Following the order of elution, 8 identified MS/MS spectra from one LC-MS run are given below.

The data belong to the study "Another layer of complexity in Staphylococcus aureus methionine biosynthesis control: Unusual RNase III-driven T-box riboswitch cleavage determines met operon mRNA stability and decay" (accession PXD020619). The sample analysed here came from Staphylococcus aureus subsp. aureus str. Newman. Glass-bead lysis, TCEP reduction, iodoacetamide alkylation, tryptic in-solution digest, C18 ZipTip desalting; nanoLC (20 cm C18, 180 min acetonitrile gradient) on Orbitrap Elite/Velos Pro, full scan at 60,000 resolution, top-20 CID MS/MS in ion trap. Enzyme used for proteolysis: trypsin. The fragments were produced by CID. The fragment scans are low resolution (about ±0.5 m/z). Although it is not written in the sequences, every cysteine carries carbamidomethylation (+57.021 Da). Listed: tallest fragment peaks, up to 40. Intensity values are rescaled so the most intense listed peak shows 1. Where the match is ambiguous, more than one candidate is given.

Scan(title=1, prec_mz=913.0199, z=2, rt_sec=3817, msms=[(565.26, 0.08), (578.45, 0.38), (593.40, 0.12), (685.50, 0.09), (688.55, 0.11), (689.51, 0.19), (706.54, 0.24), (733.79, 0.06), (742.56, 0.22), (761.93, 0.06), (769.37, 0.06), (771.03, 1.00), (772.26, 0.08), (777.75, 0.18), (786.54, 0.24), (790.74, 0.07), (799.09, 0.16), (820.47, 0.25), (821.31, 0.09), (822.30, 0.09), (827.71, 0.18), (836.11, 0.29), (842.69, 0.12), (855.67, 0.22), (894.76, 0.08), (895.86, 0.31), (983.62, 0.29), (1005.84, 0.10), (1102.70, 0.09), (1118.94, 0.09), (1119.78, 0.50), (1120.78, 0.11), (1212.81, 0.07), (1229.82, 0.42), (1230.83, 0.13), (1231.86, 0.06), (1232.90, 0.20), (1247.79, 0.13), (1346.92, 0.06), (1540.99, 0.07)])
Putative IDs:
- DIINHLNYK[Label:13C(6)15N(2)]QPQVVK[Label:13C(6)15N(2)], almost certain
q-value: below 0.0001
Peak labels:
ion	m/z
y5	578.45
y7	842.69
y8	1005.84
y9	1119.78
y10	1232.90
y11^2	685.50
y12^2	742.56
y13^2	799.09
y14^2	855.67
b5	593.40
b7	820.47
b8	983.62
b10	1247.79
b13^2	786.54
b14^2	836.11
b10-H2O	1229.82
b6-H2O or y6-H2O	688.55
b6-NH3 or y6-NH3	689.51
b6 or y6	706.54
b9-NH3 or y9-NH3	1102.70
b7 13C	821.31
y9 13C	1120.78
b10-H2O 13C	1230.83

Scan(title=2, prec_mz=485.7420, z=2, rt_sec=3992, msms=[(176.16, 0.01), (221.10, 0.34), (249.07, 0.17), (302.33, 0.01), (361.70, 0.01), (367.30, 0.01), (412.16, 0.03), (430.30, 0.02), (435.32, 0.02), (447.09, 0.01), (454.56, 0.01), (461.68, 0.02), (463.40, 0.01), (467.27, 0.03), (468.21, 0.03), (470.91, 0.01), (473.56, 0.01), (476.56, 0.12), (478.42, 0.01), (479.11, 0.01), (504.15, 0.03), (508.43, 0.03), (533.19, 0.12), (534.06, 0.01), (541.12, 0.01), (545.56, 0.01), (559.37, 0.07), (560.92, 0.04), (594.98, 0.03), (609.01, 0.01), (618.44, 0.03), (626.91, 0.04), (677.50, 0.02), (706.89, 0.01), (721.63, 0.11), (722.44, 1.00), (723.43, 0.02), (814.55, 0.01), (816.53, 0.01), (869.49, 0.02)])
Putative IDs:
- TFYEQFK[Label:13C(6)15N(2)], almost certain
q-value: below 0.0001
Peak labels:
ion	m/z
y3	430.30
y4	559.37
y5	722.44
b2	249.07
b3	412.16
a2	221.10
prec-H2O^2	476.56
y5 13C	723.43

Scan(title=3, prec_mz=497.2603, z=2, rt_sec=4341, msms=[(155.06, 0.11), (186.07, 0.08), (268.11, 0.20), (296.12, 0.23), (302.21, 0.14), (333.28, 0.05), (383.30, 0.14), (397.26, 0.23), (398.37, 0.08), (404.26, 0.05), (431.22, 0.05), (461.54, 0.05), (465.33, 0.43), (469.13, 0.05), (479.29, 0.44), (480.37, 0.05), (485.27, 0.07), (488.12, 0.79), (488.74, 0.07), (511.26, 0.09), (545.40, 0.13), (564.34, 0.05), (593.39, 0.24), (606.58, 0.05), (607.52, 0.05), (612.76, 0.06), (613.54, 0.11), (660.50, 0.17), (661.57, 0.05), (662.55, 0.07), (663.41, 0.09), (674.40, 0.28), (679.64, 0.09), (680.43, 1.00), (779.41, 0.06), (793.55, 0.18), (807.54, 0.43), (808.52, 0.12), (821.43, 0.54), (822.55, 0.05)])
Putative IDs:
- EAISQYFK[Label:13C(6)15N(2)], almost certain
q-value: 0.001
Peak labels:
ion	m/z
y1	155.06
y2	302.21
y3	465.33
y4	593.39
y5	680.43
y6	793.55
y6^2	397.26
y5-NH3	663.41
b3-H2O	296.12
b4-H2O	383.30
b5-H2O	511.26
b6-H2O	674.40
b7-H2O	821.43
prec-H2O^2	488.12

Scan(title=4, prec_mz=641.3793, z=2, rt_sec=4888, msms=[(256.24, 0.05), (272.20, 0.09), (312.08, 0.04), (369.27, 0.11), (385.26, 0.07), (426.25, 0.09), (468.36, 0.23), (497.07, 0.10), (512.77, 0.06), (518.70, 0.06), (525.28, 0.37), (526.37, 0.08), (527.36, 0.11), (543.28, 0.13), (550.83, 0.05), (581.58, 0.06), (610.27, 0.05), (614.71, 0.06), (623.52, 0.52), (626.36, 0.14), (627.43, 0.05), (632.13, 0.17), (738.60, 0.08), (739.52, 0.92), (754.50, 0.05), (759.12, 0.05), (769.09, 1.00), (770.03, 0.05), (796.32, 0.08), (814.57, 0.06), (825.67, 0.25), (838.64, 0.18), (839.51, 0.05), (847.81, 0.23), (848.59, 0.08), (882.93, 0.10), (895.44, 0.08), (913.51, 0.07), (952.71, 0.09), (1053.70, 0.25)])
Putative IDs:
- EVTNVTGIVLTK[Label:13C(6)15N(2)], almost certain
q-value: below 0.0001
Peak labels:
ion	m/z
y2	256.24
y3	369.27
y4	468.36
y5	581.58
y7	739.52
y8	838.64
y9	952.71
y10	1053.70
y10^2	527.36
b5	543.28
b8	814.57
b9	913.51
b3-H2O	312.08
b4-H2O	426.25
b5-H2O	525.28
b6-H2O	626.36
b9-H2O	895.44
y8 13C	839.51

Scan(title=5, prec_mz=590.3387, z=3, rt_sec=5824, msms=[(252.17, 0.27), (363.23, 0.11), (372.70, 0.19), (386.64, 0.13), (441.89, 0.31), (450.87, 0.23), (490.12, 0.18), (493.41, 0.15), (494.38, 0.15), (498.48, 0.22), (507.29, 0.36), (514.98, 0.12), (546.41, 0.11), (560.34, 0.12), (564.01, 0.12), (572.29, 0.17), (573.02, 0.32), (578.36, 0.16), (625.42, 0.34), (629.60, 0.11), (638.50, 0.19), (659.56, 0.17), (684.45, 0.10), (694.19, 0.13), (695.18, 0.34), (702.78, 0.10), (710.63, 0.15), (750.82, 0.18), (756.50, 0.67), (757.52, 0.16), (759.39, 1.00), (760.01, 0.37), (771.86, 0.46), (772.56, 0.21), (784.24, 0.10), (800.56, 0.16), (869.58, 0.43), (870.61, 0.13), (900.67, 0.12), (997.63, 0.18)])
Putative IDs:
- K[Label:13C(6)15N(2)]R[Label:13C(6)15N(4)]NEILQLMMLEPK[Label:13C(6)15N(2)], almost certain
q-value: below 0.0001
Peak labels:
ion	m/z
y2	252.17
y4	494.38
y5	625.42
y6	756.50
y7	869.58
y8	997.63
b4	546.41
b5	659.56
b6	772.56
b7	900.67
b7^2	450.87
b8^2	507.29
b9^2	573.02
b10^2	638.50
b11^2	695.18
b12^2	759.39
b7-H2O^2	441.89
b8-H2O^2	498.48
b9-H2O^2	564.01
b10-H2O^2	629.60
y6 13C	757.52
y7 13C	870.61

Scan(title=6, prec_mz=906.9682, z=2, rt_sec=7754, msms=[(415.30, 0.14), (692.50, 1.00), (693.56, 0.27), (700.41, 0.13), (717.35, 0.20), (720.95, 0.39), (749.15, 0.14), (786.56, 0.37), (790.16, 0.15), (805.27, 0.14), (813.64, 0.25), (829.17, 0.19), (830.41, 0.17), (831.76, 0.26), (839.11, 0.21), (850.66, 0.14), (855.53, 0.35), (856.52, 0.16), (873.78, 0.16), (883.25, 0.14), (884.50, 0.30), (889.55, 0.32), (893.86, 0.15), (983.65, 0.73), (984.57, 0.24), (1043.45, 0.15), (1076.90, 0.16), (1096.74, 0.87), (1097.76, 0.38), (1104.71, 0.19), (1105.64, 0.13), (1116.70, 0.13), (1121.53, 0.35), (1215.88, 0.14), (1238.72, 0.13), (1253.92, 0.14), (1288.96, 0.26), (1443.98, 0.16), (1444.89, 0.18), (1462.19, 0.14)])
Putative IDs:
- DAMENGVLAGYPLIDVK[Label:13C(6)15N(2)], highly likely
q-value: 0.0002
Peak labels:
ion	m/z
y6	692.50
y7	855.53
y9	983.65
y10	1096.74
b7	717.35
b11	1121.53
b14	1444.89
b7-NH3	700.41
b9-NH3	884.50
y6 13C	693.56
y7 13C	856.52
y9 13C	984.57
y10 13C	1097.76

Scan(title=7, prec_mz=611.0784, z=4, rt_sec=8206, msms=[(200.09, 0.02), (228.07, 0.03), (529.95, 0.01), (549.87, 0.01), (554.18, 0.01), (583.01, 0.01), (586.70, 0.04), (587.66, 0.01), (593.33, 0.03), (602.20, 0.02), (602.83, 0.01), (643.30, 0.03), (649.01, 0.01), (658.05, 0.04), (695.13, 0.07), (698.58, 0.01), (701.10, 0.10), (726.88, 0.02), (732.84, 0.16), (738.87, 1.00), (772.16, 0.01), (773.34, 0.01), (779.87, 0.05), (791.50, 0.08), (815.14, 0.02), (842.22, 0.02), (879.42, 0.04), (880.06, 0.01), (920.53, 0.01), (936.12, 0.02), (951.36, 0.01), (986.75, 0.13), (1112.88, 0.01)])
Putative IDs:
- NIIETIEETLIIQQHGR[Label:13C(6)15N(4)]EER[Label:13C(6)15N(4)], highly likely
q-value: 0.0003
Peak labels:
ion	m/z
y10^2	643.30
y13^2	815.14
y15^2	936.12
y16^2	986.75
y16^3	658.05
y17^3	701.10
y18^3	738.87
b2	228.07
y18-H2O^3	732.84
a2	200.09

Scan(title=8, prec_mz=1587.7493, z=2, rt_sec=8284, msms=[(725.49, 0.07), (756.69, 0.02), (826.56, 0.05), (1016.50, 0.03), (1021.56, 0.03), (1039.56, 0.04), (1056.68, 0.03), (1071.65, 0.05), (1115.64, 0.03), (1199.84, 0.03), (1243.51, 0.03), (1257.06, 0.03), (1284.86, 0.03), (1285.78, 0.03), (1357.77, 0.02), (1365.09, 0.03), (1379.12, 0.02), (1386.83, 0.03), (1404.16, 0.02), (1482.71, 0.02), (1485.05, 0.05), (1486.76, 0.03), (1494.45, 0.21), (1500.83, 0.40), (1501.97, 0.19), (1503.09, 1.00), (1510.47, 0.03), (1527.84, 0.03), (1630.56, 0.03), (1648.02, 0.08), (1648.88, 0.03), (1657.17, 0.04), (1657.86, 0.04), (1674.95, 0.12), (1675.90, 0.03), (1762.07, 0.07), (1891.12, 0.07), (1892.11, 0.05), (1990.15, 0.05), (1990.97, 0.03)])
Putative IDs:
- GIPGGQMANTEEVENFPGFEMITGPDLSTK[Label:13C(6)15N(2)], highly likely
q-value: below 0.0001
Peak labels:
ion	m/z
y7	725.49
y11	1199.84
y14	1500.83
y15	1648.02
y16	1762.07
y17	1891.12
y18	1990.15
y28^2	1503.09
b11	1056.68
b13	1284.86
b15	1527.84
b16	1674.95
y13-NH3	1386.83
b11-NH3	1039.56
b16-NH3	1657.86
b13 13C	1285.78
y14 13C	1501.97
y15 13C	1648.88
b16 13C	1675.90
y17 13C	1892.11
y18 13C	1990.97